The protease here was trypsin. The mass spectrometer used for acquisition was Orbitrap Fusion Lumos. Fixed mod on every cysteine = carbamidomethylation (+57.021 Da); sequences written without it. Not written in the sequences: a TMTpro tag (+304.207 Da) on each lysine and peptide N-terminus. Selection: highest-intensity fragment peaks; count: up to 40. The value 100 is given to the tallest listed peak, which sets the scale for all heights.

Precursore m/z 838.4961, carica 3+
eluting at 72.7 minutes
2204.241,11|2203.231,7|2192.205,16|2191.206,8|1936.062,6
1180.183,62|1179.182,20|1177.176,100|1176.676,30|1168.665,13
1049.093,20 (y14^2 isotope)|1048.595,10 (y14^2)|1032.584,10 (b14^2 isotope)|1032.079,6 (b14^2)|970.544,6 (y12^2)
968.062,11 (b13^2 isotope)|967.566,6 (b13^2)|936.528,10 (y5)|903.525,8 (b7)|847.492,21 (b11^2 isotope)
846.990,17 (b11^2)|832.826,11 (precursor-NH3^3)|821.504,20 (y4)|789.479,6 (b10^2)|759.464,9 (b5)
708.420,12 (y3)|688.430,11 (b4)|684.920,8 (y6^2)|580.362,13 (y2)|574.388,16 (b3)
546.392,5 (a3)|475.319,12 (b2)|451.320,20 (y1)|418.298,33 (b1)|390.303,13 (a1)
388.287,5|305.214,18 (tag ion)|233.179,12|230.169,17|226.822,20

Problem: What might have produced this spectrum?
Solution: IGVNAGSLEKDLQEK (0.99)

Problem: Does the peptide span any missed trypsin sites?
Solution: The number of missed sites is 1: after K10.

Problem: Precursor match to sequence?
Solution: The calculated m/z is 838.4967, so the error is -0.7 ppm.

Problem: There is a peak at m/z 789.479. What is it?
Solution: The ion b10^2 gives the peak at m/z 789.479; it corresponds to the first 10 residues (IGVNAGSLEK), charge 2+.

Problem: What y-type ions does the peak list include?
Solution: y1, y2, y3, y4, y5, y6, y12 and y14.